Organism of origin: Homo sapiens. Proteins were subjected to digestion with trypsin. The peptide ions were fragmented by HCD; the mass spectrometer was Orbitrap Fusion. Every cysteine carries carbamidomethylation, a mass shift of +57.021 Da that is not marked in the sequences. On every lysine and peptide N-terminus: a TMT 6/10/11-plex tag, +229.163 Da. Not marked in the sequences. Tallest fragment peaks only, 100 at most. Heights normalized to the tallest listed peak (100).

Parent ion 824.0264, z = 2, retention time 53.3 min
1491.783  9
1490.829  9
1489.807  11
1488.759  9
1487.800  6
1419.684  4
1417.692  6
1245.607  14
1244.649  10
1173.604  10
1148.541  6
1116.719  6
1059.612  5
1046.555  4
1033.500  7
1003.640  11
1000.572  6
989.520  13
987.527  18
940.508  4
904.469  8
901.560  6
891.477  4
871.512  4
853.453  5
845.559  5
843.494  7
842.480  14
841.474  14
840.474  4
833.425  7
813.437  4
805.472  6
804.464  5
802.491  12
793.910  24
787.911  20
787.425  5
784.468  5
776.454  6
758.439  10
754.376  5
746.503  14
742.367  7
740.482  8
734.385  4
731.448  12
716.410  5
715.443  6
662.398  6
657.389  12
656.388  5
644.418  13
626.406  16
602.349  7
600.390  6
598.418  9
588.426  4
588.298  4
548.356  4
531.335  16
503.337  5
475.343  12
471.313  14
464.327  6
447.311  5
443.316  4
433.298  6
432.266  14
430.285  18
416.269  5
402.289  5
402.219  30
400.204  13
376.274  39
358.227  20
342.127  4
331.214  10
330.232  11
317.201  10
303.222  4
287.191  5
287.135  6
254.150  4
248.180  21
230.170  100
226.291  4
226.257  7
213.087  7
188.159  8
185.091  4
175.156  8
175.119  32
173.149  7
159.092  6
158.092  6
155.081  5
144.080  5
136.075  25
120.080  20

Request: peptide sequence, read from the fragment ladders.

The precursor sits at m/z 824.0264 with charge 2+, so the neutral mass is 1646.038 Da.

For the y series, read from the C-terminus and start from water plus a proton (19.018):
y1 376.274: +357.256 = K(+229.16)
y2 475.343: +99.069 = V
y3 588.426: +113.083 = L/I
y5 746.503: +158.077 = a gap, perhaps A + S, or G + T
y6 845.559: +99.056 = V
y8 1003.640: +158.081 = a gap, perhaps A + S, or G + T
y9 1116.719: +113.079 = L/I
Spacing between the final y ion and MH+: 530.33 = unidentified residues

b ladder as read from the N-terminus, with a proton (1.007) as the base:
b1 331.214: +330.207 = T with the terminal +229.16
b2 432.266: +101.052 = T
b3 531.335: +99.069 = V
b4 644.418: +113.083 = L/I
b5 731.448: +87.030 = S
b6 802.491: +71.043 = A
b7 901.560: +99.069 = V
b9 1059.612: +158.052 = a gap, perhaps A + S, or G + T
From the final b ion to the whole peptide (MH+ minus water): 569.42 = unidentified residues

These steps get as far as TTVLSAV[158.052]LVK, leaving the gaps open. L stands for leucine or isoleucine, which have the same mass.

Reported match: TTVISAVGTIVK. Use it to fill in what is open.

158.052 = GT (calculated 158.069)
Calculated mass 1646.038 Da; observed 1646.038 Da.

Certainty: confident, 99%
Peak identities: 230.17 tag ion | 303.22 a1 | 331.21 b1 | 376.27 y1 | 432.27 b2 | 475.34 y2 | 503.34 a3 | 531.34 b3 | 588.43 y3 | 626.41 b4-H2O | 644.42 b4 | 731.45 b5 | 746.50 y5 | 784.47 b6-H2O | 802.49 b6 | 845.56 y6 | 901.56 b7 | 1003.64 y8 | 1059.61 b9 | 1116.72 y9